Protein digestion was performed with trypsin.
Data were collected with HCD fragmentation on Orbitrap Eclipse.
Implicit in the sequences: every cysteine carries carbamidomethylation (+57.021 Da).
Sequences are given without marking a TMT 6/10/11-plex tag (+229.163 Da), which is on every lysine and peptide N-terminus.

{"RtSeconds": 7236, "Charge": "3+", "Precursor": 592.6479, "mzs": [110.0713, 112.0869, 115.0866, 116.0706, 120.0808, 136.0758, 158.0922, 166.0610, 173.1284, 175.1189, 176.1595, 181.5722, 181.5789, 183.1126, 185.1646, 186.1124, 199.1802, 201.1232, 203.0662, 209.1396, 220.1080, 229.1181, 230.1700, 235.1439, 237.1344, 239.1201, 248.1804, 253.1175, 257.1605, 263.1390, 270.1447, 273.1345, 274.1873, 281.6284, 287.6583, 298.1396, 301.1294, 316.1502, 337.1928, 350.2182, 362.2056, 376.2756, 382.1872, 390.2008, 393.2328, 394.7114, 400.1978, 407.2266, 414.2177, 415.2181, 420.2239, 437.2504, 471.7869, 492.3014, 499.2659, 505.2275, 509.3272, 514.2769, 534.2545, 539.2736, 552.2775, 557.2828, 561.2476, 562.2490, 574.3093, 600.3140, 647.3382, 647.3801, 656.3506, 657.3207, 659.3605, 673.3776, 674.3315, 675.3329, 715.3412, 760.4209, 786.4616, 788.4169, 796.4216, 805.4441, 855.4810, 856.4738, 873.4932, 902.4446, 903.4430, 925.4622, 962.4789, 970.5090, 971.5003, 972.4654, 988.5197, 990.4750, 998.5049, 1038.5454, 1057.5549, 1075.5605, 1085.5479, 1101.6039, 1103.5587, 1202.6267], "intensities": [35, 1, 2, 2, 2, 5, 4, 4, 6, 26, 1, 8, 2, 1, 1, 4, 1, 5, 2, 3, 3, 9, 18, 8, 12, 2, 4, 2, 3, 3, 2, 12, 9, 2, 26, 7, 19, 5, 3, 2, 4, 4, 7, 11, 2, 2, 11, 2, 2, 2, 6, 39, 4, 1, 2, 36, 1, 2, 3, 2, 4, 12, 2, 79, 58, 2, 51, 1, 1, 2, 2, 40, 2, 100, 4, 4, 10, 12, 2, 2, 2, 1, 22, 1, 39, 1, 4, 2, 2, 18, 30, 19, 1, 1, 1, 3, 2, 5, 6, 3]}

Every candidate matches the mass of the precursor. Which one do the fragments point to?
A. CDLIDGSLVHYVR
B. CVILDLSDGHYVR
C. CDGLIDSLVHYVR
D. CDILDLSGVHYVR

C

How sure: 99%
Assignments: 675.33 = b4 | 562.25 = b3 | 574.31 = y4 | 647.34 = a4 | 673.38 = y5 | 903.44 = b6 | 437.25 = y3 | 505.23 = b2 | 110.07 = imm H | 988.52 = y8 | 287.66 = y4 2+ | 175.12 = y1 | 873.49 = y7 | 990.48 = b7 | 301.13 = HY internal | 230.17 = whole tag | 972.47 = b7-H2O | 557.28 = y4-NH3 | 273.13 = HY-CO internal | 237.13 = VH internal | 788.42 = b5 | 400.20 = VHY internal | 390.20 = b1 | 786.46 = y6 | 274.19 = y2 | 229.12 = ID internal | 235.14 = YV-CO internal | 298.14 = IDS-H2O internal | 420.22 = y3-NH3 | 173.13 = SL-CO internal | 1103.56 = b8 | 201.12 = SL internal | 1101.60 = y9 | 316.15 = IDS internal | 136.08 = imm Y | 158.09 = y1-NH3 | 962.48 = a7 | 760.42 = a5 | 362.21 = a1 | 263.14 = YV internal | 257.16 = y2-NH3 | 337.19 = y5 2+ | 1075.56 = a8 | 534.25 = a3 | 1202.63 = b9 | 209.14 = VH-CO internal | 970.51 = y8-H2O | 499.27 = VHYV internal | 350.22 = LVH internal | 203.07 = DS internal | 1085.55 = b8-H2O | 971.50 = y8-NH3 | 415.22 = DSLV internal | 657.32 = b4-H2O | 855.48 = y7-H2O | 656.35 = y5-NH3 | 856.47 = y7-NH3 | 183.11 = SL-H2O internal | 112.09 = imm R-NH3